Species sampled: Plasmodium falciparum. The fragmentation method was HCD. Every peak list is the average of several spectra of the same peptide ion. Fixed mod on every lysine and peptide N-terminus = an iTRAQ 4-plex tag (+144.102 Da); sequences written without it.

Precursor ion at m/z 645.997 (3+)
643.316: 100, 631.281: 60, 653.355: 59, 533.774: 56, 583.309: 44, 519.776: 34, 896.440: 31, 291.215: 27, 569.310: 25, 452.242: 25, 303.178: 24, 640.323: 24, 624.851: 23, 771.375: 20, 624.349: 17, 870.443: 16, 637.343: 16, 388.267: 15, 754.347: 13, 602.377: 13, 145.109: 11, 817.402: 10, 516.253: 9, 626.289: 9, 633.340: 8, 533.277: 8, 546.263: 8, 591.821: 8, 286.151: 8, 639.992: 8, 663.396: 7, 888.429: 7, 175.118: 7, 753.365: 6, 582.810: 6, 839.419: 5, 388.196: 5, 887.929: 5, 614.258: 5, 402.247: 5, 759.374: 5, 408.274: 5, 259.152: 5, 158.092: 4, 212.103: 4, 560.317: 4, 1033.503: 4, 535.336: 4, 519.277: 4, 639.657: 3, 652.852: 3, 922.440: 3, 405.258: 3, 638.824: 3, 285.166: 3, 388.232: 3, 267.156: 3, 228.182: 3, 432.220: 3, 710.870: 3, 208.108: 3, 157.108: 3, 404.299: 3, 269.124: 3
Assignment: NEQDKYVQPNEQR (prob. 99%)
Formula: C76[13C]6H130N24[15N]2O28 | Monoisotopic mass: 1934.9690 Da | Explained intensity: 66% | Order not shown by the fragments: none
Ion assignments: 175.118 -> y1, 303.178 -> y2, 432.220 -> y3, 546.263 -> y4, 643.316 -> y5, 771.375 -> y6, 870.443 -> y7, 1033.503 -> y8, 653.355 -> y9(2+), 710.870 -> y10(2+), 839.419 -> y12(2+), 259.152 -> b1, 388.196 -> b2, 516.253 -> b3, 631.281 -> b4, 452.242 -> b5(2+), 533.774 -> b6(2+), 583.309 -> b7(2+), 817.402 -> b11(2+), 157.108 -> y1-H2O, 158.092 -> y1-NH3, 285.166 -> y2-H2O, 286.151 -> y2-NH3, 626.289 -> y5-NH3, 753.365 -> y6-H2O, 754.347 -> y6-NH3, 614.258 -> b4-NH3, 638.824 -> b8-NH3(2+), 639.992 -> parent-H2O(3+), 640.323 -> parent-NH3(3+), 212.103 -> internal PN, 388.232 -> internal DK, 535.336 -> internal KYV, 663.396 -> internal KYVQ, 145.109 -> tag ion